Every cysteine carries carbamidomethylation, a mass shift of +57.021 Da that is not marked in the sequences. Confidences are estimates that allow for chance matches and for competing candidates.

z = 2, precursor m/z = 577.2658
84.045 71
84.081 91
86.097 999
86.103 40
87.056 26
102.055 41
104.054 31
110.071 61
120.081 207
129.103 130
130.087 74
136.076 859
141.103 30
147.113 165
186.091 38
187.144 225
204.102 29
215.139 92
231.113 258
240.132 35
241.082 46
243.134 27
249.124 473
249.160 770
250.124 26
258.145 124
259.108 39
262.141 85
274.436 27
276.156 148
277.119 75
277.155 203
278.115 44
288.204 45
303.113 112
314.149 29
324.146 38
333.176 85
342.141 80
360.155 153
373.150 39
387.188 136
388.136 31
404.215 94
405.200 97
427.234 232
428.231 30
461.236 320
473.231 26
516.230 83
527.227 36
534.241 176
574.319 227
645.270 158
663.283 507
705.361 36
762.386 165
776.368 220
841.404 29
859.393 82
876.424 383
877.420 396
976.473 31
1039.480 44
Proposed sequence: EFTLEEEEK
Match probability: 0.99
Calculated monoisotopic mass: 1152.5186 Da
What each peak is:
* 86.097 = imm(L/I)
* 663.283 = y5
* 249.124 = a2
* 877.420 = y7
* 187.144 = internal TL-28
* 776.368 = y6
* 120.081 = imm(F)
* 534.241 = y4
* 147.113 = y1
* 645.270 = y5-18
* 360.155 = b3-18
* 276.156 = y2
* 387.188 = y3-18
* 129.103 = y1-18
* 258.145 = y2-18
* 405.200 = y3
* 215.139 = internal TL
* 84.081 = imm(K-17)
* 516.230 = y4-18
* 277.119 = b2
* 130.087 = y1-17
* 84.045 = imm(E-18)
* 102.055 = a1
* 259.108 = b2-18
* 388.136 = internal EEE
* 243.134 = internal LE

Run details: Species: Drosophila melanogaster. Conditions of this sample: material: flight muscle. Protease used: trypsin. Spectra were recorded on Q Exactive HF using HCD fragmentation.